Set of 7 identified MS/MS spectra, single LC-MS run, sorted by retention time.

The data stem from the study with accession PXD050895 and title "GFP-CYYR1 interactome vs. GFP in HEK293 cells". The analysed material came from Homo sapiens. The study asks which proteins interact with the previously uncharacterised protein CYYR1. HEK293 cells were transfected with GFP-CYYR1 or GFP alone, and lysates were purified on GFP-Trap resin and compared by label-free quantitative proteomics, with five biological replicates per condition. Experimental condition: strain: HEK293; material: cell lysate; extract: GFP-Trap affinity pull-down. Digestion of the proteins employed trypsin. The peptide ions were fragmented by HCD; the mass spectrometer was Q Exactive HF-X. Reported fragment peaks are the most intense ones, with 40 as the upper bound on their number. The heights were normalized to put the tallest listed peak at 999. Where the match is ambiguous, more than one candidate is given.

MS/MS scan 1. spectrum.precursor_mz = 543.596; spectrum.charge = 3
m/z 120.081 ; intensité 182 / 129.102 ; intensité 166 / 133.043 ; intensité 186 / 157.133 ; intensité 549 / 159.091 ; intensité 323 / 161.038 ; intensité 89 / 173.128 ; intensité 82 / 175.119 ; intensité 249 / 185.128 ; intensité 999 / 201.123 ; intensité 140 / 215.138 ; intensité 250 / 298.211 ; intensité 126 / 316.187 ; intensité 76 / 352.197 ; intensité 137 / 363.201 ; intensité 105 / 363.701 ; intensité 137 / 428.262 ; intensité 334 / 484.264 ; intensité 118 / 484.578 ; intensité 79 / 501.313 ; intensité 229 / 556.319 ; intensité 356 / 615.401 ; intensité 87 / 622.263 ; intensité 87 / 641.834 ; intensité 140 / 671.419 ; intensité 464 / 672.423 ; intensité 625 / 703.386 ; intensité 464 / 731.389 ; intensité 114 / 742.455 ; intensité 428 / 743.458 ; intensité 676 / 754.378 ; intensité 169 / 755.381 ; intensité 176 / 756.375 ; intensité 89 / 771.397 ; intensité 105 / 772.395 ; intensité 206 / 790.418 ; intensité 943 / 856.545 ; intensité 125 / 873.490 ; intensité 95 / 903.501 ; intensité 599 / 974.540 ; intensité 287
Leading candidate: GCWDSIHVVEVQEK
Certainty: fairly confident
Formula: C71H109N19O23S | Protein: F-actin-capping protein subunit beta (CAPZB, P47756) | Protein positions: 146-159
Labelled peaks:
m/z 120.081 ; intensité 182 = ? / 129.102 ; intensité 166 = y1-H2O / 133.043 ; intensité 186 = a2 / 157.133 ; intensité 549 = ? / 159.091 ; intensité 323 = immonium W / 161.038 ; intensité 89 = b2 / 173.128 ; intensité 82 = ? / 175.119 ; intensité 249 = ? / 185.128 ; intensité 999 = ? / 201.123 ; intensité 140 = ? / 215.138 ; intensité 250 = ? / 298.211 ; intensité 126 = ? / 316.187 ; intensité 76 = ? / 352.197 ; intensité 137 = ? / 363.201 ; intensité 105 = ? / 363.701 ; intensité 137 = ? / 428.262 ; intensité 334 = ? / 484.264 ; intensité 118 = y8²⁺ / 484.578 ; intensité 79 = ? / 501.313 ; intensité 229 = ? / 556.319 ; intensité 356 = ? / 615.401 ; intensité 87 = ? / 622.263 ; intensité 87 = ? / 641.834 ; intensité 140 = y11²⁺ / 671.419 ; intensité 464 = ? / 672.423 ; intensité 625 = ? / 703.386 ; intensité 464 = ? / 731.389 ; intensité 114 = y6 / 742.455 ; intensité 428 = ? / 743.458 ; intensité 676 = ? / 754.378 ; intensité 169 = ? / 755.381 ; intensité 176 = ? / 756.375 ; intensité 89 = ? / 771.397 ; intensité 105 = ? / 772.395 ; intensité 206 = ? / 790.418 ; intensité 943 = ? / 856.545 ; intensité 125 = ? / 873.490 ; intensité 95 = ? / 903.501 ; intensité 599 = ? / 974.540 ; intensité 287 = ?
Probable second peptide in the scan: IALSFQGRPV/2 at m/z 544.32, with 185.128 b2 | 215.138 y2 | 298.211 b3 | 428.262 y4 | 556.319 y5 | 703.386 y6 | 790.418 y7 | 873.490 b8 | 903.501 y8 | 974.540 y9

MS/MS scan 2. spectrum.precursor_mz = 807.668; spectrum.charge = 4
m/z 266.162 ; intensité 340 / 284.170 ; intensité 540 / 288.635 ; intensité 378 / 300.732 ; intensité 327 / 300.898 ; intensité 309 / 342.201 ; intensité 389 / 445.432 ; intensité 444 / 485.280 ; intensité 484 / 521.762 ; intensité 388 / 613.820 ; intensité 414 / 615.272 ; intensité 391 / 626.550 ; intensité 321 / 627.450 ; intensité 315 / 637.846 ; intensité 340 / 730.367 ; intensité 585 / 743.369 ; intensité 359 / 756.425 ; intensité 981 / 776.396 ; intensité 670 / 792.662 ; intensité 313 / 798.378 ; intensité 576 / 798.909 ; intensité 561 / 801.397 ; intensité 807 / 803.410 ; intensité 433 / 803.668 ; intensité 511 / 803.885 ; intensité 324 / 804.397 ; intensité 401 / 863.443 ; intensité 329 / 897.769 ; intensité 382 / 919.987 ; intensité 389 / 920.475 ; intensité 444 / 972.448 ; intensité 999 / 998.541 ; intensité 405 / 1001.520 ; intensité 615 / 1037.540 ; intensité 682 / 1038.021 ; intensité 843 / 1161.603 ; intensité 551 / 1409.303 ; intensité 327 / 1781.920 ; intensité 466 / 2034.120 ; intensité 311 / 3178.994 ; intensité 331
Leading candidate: AREEEKGIELAYLEQLHGQHEAWLIHK
Certainty: fairly confident
Formula: C145H223N41O43 | Protein: Deoxyguanosine kinase, mitochondrial (DGUOK, Q16854) | Protein positions: 207-233
Labelled peaks:
m/z 266.162 ; intensité 340 = y2-H2O / 284.170 ; intensité 540 = y2 / 288.635 ; intensité 378 = ? / 300.732 ; intensité 327 = ? / 300.898 ; intensité 309 = ? / 342.201 ; intensité 389 = ? / 445.432 ; intensité 444 = ? / 485.280 ; intensité 484 = ? / 521.762 ; intensité 388 = b9²⁺ / 613.820 ; intensité 414 = b11²⁺ / 615.272 ; intensité 391 = b5 / 626.550 ; intensité 321 = ? / 627.450 ; intensité 315 = ? / 637.846 ; intensité 340 = ? / 730.367 ; intensité 585 = ? / 743.369 ; intensité 359 = b6 / 756.425 ; intensité 981 = ? / 776.396 ; intensité 670 = ? / 792.662 ; intensité 313 = ? / 798.378 ; intensité 576 = ? / 798.909 ; intensité 561 = y13²⁺ / 801.397 ; intensité 807 = ? / 803.410 ; intensité 433 = prec-NH3⁴⁺ / 803.668 ; intensité 511 = prec-NH3⁴⁺+i / 803.885 ; intensité 324 = ? / 804.397 ; intensité 401 = ? / 863.443 ; intensité 329 = y14²⁺ / 897.769 ; intensité 382 = ? / 919.987 ; intensité 389 = y15²⁺ / 920.475 ; intensité 444 = ? / 972.448 ; intensité 999 = ? / 998.541 ; intensité 405 = ? / 1001.520 ; intensité 615 = y16²⁺ / 1037.540 ; intensité 682 = ? / 1038.021 ; intensité 843 = ? / 1161.603 ; intensité 551 = y9 / 1409.303 ; intensité 327 = ? / 1781.920 ; intensité 466 = ? / 2034.120 ; intensité 311 = ? / 3178.994 ; intensité 331 = ?

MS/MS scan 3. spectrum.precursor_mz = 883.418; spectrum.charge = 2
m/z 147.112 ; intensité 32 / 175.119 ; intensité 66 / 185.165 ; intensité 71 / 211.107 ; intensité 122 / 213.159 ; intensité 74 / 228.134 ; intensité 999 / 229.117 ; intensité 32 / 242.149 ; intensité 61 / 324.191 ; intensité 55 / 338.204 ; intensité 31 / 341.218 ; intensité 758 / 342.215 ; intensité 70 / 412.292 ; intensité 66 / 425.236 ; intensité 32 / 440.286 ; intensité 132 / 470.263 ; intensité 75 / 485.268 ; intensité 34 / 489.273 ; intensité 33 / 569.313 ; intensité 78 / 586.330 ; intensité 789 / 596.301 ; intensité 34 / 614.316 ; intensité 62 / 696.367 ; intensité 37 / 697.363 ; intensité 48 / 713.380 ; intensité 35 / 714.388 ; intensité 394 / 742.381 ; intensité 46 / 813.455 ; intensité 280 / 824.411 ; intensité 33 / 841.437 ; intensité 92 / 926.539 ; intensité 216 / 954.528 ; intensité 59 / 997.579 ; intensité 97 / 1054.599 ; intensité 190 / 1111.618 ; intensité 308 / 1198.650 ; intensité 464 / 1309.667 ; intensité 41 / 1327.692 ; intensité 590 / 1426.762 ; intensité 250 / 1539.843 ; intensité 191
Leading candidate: [Gln->pyro-Glu]-QLLSQMEEKEEQYK
Certainty: fairly confident
Formula: C76H120N18O28S | Protein: Golgin subfamily A member 4 (GOLGA4, Q13439) | Protein positions: 1654-1667
Labelled peaks:
m/z 147.112 ; intensité 32 = y1 / 175.119 ; intensité 66 = ? / 185.165 ; intensité 71 = ? / 211.107 ; intensité 122 = ? / 213.159 ; intensité 74 = ? / 228.134 ; intensité 999 = ? / 229.117 ; intensité 32 = ? / 242.149 ; intensité 61 = ? / 324.191 ; intensité 55 = ? / 338.204 ; intensité 31 = b3 / 341.218 ; intensité 758 = ? / 342.215 ; intensité 70 = ? / 412.292 ; intensité 66 = ? / 425.236 ; intensité 32 = b4 / 440.286 ; intensité 132 = ? / 470.263 ; intensité 75 = ? / 485.268 ; intensité 34 = ? / 489.273 ; intensité 33 = ? / 569.313 ; intensité 78 = ? / 586.330 ; intensité 789 = ? / 596.301 ; intensité 34 = ? / 614.316 ; intensité 62 = ? / 696.367 ; intensité 37 = ? / 697.363 ; intensité 48 = ? / 713.380 ; intensité 35 = ? / 714.388 ; intensité 394 = ? / 742.381 ; intensité 46 = ? / 813.455 ; intensité 280 = ? / 824.411 ; intensité 33 = y6 / 841.437 ; intensité 92 = ? / 926.539 ; intensité 216 = ? / 954.528 ; intensité 59 = ? / 997.579 ; intensité 97 = ? / 1054.599 ; intensité 190 = ? / 1111.618 ; intensité 308 = ? / 1198.650 ; intensité 464 = ? / 1309.667 ; intensité 41 = ? / 1327.692 ; intensité 590 = ? / 1426.762 ; intensité 250 = ? / 1539.843 ; intensité 191 = ?

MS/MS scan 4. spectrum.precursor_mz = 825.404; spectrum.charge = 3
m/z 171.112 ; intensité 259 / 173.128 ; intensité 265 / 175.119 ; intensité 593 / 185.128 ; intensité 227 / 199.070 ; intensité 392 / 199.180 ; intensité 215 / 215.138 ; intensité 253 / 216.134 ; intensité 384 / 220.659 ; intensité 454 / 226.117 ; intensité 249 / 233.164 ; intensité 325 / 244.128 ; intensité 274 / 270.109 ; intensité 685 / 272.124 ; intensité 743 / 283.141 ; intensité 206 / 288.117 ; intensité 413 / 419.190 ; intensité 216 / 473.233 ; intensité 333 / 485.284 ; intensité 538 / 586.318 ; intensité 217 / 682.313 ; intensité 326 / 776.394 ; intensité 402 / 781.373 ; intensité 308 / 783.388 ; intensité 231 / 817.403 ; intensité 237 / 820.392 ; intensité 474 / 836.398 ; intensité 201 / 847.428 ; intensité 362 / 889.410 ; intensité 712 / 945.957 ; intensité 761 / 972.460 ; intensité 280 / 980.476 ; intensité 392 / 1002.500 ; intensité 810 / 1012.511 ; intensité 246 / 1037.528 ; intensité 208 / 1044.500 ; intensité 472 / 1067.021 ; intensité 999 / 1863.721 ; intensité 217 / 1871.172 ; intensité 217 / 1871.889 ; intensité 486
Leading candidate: DTAVQGNIRLSFEDFVTM[Oxidation]TASR
Certainty: fairly confident
Formula: C105H168N30O37S | Protein: Peflin (PEF1, Q9UBV8) | Protein positions: 261-282
Labelled peaks:
m/z 171.112 ; intensité 259 = ? / 173.128 ; intensité 265 = ? / 175.119 ; intensité 593 = y1 / 185.128 ; intensité 227 = ? / 199.070 ; intensité 392 = b2-H2O / 199.180 ; intensité 215 = ? / 215.138 ; intensité 253 = ? / 216.134 ; intensité 384 = ? / 220.659 ; intensité 454 = ? / 226.117 ; intensité 249 = ? / 233.164 ; intensité 325 = ? / 244.128 ; intensité 274 = ? / 270.109 ; intensité 685 = b3-H2O / 272.124 ; intensité 743 = ? / 283.141 ; intensité 206 = ? / 288.117 ; intensité 413 = b3 / 419.190 ; intensité 216 = ? / 473.233 ; intensité 333 = ? / 485.284 ; intensité 538 = ? / 586.318 ; intensité 217 = ? / 682.313 ; intensité 326 = y6 / 776.394 ; intensité 402 = ? / 781.373 ; intensité 308 = y7 / 783.388 ; intensité 231 = ? / 817.403 ; intensité 237 = ? / 820.392 ; intensité 474 = ? / 836.398 ; intensité 201 = ? / 847.428 ; intensité 362 = b15²⁺ / 889.410 ; intensité 712 = ? / 945.957 ; intensité 761 = ? / 972.460 ; intensité 280 = ? / 980.476 ; intensité 392 = y17²⁺ / 1002.500 ; intensité 810 = ? / 1012.511 ; intensité 246 = y18-CH4SO²⁺ / 1037.528 ; intensité 208 = ? / 1044.500 ; intensité 472 = y18²⁺ / 1067.021 ; intensité 999 = ? / 1863.721 ; intensité 217 = ? / 1871.172 ; intensité 217 = ? / 1871.889 ; intensité 486 = ?

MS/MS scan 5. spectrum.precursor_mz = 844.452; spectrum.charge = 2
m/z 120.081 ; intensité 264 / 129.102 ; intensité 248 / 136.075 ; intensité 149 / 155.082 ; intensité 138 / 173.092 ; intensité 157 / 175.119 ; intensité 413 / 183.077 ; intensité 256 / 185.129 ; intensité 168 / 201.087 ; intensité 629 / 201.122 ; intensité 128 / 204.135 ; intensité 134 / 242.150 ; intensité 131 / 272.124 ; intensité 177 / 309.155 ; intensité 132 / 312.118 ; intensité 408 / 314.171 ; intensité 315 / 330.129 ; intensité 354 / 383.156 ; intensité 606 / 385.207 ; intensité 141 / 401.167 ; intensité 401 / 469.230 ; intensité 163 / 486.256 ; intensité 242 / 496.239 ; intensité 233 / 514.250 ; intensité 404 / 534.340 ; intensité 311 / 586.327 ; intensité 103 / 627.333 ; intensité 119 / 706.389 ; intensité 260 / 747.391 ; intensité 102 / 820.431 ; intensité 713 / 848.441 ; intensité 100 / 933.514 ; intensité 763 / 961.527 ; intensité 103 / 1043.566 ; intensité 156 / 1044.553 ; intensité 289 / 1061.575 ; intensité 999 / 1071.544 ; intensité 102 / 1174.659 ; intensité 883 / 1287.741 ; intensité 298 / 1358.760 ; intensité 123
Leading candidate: EAEALLQLNGDFLVR
Certainty: confident
Formula: C75H122N20O24 | Protein: SHC-transforming protein 1 (SHC1, P29353) | Protein positions: 497-511
Labelled peaks:
m/z 120.081 ; intensité 264 = immonium F / 129.102 ; intensité 248 = ? / 136.075 ; intensité 149 = ? / 155.082 ; intensité 138 = ? / 173.092 ; intensité 157 = a2 / 175.119 ; intensité 413 = y1 / 183.077 ; intensité 256 = b2-H2O / 185.129 ; intensité 168 = internal AL / 201.087 ; intensité 629 = b2 / 201.122 ; intensité 128 = ? / 204.135 ; intensité 134 = ? / 242.150 ; intensité 131 = internal LQ / 272.124 ; intensité 177 = internal AEA / 309.155 ; intensité 132 = ? / 312.118 ; intensité 408 = b3-H2O / 314.171 ; intensité 315 = internal EAL / 330.129 ; intensité 354 = b3 / 383.156 ; intensité 606 = b4-H2O / 385.207 ; intensité 141 = internal AEAL / 401.167 ; intensité 401 = b4 / 469.230 ; intensité 163 = ? / 486.256 ; intensité 242 = a5 / 496.239 ; intensité 233 = b5-H2O / 514.250 ; intensité 404 = b5 / 534.340 ; intensité 311 = y4 / 586.327 ; intensité 103 = ? / 627.333 ; intensité 119 = b6 / 706.389 ; intensité 260 = y6 / 747.391 ; intensité 102 = ? / 820.431 ; intensité 713 = y7 / 848.441 ; intensité 100 = ? / 933.514 ; intensité 763 = y8 / 961.527 ; intensité 103 = ? / 1043.566 ; intensité 156 = y9-H2O / 1044.553 ; intensité 289 = y9-NH3 / 1061.575 ; intensité 999 = y9 / 1071.544 ; intensité 102 = ? / 1174.659 ; intensité 883 = y10 / 1287.741 ; intensité 298 = y11 / 1358.760 ; intensité 123 = ?

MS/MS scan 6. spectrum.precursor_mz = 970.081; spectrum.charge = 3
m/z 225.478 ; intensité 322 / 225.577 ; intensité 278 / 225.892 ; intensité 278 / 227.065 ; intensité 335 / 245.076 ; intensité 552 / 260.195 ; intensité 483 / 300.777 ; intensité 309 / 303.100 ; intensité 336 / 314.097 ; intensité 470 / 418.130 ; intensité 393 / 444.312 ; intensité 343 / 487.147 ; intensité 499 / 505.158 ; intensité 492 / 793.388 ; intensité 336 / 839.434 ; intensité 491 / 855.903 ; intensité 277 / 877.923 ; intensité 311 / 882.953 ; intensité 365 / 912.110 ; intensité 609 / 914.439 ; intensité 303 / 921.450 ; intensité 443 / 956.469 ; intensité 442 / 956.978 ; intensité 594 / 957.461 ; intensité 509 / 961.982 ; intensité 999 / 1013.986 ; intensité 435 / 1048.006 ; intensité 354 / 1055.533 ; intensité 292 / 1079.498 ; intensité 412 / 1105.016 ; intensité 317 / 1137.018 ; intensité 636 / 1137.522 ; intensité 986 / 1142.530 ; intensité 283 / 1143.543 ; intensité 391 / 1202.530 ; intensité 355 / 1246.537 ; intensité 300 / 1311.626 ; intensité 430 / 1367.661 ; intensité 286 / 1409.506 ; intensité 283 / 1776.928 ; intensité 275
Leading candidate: [Acetyl]-MEDSMDMDM[Oxidation]SPLRPQNYLFGCELK
Certainty: fairly confident
Formula: C122H190N30O42S5 | Protein: Nucleophosmin (NPM1, P06748) | Protein positions: 1-24
Labelled peaks:
m/z 225.478 ; intensité 322 = ? / 225.577 ; intensité 278 = ? / 225.892 ; intensité 278 = ? / 227.065 ; intensité 335 = ? / 245.076 ; intensité 552 = ? / 260.195 ; intensité 483 = y2 / 300.777 ; intensité 309 = ? / 303.100 ; intensité 336 = b2 / 314.097 ; intensité 470 = ? / 418.130 ; intensité 393 = b3 / 444.312 ; intensité 343 = ? / 487.147 ; intensité 499 = b4-H2O / 505.158 ; intensité 492 = b4 / 793.388 ; intensité 336 = ? / 839.434 ; intensité 491 = y14²⁺ / 855.903 ; intensité 277 = ? / 877.923 ; intensité 311 = ? / 882.953 ; intensité 365 = y15²⁺ / 912.110 ; intensité 609 = ? / 914.439 ; intensité 303 = ? / 921.450 ; intensité 443 = ? / 956.469 ; intensité 442 = y16²⁺ / 956.978 ; intensité 594 = y16²⁺+i / 957.461 ; intensité 509 = ? / 961.982 ; intensité 999 = ? / 1013.986 ; intensité 435 = y17²⁺ / 1048.006 ; intensité 354 = ? / 1055.533 ; intensité 292 = ? / 1079.498 ; intensité 412 = y18²⁺ / 1105.016 ; intensité 317 = y19-CH4SO²⁺ / 1137.018 ; intensité 636 = y19²⁺ / 1137.522 ; intensité 986 = y19²⁺+i / 1142.530 ; intensité 283 = ? / 1143.543 ; intensité 391 = ? / 1202.530 ; intensité 355 = y20²⁺ / 1246.537 ; intensité 300 = ? / 1311.626 ; intensité 430 = y11 / 1367.661 ; intensité 286 = ? / 1409.506 ; intensité 283 = ? / 1776.928 ; intensité 275 = ?

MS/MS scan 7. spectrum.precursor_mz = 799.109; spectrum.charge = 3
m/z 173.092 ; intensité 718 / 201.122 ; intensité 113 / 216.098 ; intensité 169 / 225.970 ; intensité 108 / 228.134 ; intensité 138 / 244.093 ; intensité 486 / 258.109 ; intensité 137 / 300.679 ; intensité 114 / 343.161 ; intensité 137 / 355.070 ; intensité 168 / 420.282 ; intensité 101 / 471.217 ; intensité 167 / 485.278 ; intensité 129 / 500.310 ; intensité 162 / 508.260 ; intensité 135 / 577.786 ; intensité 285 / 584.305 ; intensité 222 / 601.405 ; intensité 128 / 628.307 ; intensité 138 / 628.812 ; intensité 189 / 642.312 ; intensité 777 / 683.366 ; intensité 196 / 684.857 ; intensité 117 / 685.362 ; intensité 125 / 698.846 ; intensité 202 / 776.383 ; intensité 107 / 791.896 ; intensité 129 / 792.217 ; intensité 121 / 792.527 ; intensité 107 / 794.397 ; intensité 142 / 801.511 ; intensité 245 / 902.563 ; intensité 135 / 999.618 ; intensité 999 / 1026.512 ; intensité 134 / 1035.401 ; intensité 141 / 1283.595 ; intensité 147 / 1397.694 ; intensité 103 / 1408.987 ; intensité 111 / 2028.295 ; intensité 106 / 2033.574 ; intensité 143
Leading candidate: [Gln->pyro-Glu]-QWLDLHLHQEIPTSLLILSR
Certainty: fairly confident
Formula: C111H175N29O30 | Protein: Mitochondrial proton/calcium exchanger protein (LETM1, O95202) | Protein positions: 400-419
Labelled peaks:
m/z 173.092 ; intensité 718 = ? / 201.122 ; intensité 113 = internal SL / 216.098 ; intensité 169 = ? / 225.970 ; intensité 108 = ? / 228.134 ; intensité 138 = ? / 244.093 ; intensité 486 = ? / 258.109 ; intensité 137 = internal QE / 300.679 ; intensité 114 = ? / 343.161 ; intensité 137 = ? / 355.070 ; intensité 168 = ? / 420.282 ; intensité 101 = ? / 471.217 ; intensité 167 = ? / 485.278 ; intensité 129 = ? / 500.310 ; intensité 162 = y9²⁺ / 508.260 ; intensité 135 = ? / 577.786 ; intensité 285 = b9²⁺ / 584.305 ; intensité 222 = ? / 601.405 ; intensité 128 = y5 / 628.307 ; intensité 138 = ? / 628.812 ; intensité 189 = ? / 642.312 ; intensité 777 = b10²⁺ / 683.366 ; intensité 196 = ? / 684.857 ; intensité 117 = ? / 685.362 ; intensité 125 = ? / 698.846 ; intensité 202 = b11²⁺ / 776.383 ; intensité 107 = b6 / 791.896 ; intensité 129 = ? / 792.217 ; intensité 121 = ? / 792.527 ; intensité 107 = ? / 794.397 ; intensité 142 = ? / 801.511 ; intensité 245 = y7 / 902.563 ; intensité 135 = y8 / 999.618 ; intensité 999 = y9 / 1026.512 ; intensité 134 = b8 / 1035.401 ; intensité 141 = ? / 1283.595 ; intensité 147 = b10 / 1397.694 ; intensité 103 = ? / 1408.987 ; intensité 111 = ? / 2028.295 ; intensité 106 = ? / 2033.574 ; intensité 143 = ?